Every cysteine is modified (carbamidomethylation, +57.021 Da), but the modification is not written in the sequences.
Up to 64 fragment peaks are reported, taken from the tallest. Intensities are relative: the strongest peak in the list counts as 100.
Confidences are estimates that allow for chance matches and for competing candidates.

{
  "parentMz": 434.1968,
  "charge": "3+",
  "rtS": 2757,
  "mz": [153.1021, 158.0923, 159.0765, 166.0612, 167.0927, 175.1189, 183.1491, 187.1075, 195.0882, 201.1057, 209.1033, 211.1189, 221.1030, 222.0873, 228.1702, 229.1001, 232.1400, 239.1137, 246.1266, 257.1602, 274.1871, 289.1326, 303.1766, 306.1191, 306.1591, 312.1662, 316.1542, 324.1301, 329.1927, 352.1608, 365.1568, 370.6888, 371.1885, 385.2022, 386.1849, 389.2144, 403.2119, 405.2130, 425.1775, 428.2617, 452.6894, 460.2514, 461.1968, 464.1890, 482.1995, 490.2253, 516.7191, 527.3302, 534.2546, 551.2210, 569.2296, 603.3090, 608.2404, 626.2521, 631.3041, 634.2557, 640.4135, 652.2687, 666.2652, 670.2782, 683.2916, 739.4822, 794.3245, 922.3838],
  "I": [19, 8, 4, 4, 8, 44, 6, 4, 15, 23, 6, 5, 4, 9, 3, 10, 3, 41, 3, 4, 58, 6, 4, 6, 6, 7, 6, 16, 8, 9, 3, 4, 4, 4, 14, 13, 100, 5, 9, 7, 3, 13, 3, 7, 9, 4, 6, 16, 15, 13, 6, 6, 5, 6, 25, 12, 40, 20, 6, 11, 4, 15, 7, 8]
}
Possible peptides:
1. DAHTGSTPMPMR | almost certain, 99%
PTMs: none; Chemical formula: C52H85N17O18S2; Precursor mass error: -1.1 ppm; Bonds covered: 9 of 11; Taxon: Ruegeria pomeroyi; Precursor neutral mass: 1299.569 Da
What each peak is:
| m/z | ion |
|---|---|
| 158.0923 | y1-NH3 |
| 159.0765 | a2 |
| 175.1189 | y1 |
| 201.1057 | PM-CO internal |
| 209.1033 | AH internal |
| 211.1189 | HT-CO internal |
| 221.1030 | HT-H2O internal |
| 229.1001 | PM internal |
| 239.1137 | HT internal |
| 289.1326 | y2-NH3 |
| 306.1191 | b3-H2O |
| 306.1591 | y2 |
| 316.1542 | y5(2+) |
| 324.1301 | b3 |
| 385.2022 | y3-H2O |
| 386.1849 | y3-NH3 |
| 403.2119 | y3 |
| 425.1775 | b4 |
| 464.1890 | b5-H2O |
| 482.1995 | b5 |
| 534.2546 | y4 |
| 551.2210 | b6-H2O |
| 569.2296 | b6 |
| 631.3041 | y5 |
| 652.2687 | b7-H2O |
| 670.2782 | b7 |

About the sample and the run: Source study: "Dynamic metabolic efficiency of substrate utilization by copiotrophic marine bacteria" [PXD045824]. Organisms in this study: Alteromonas macleodii and Ruegeria pomeroyi DSS-3. Protein digestion was performed with trypsin. Spectrometer: Orbitrap Fusion.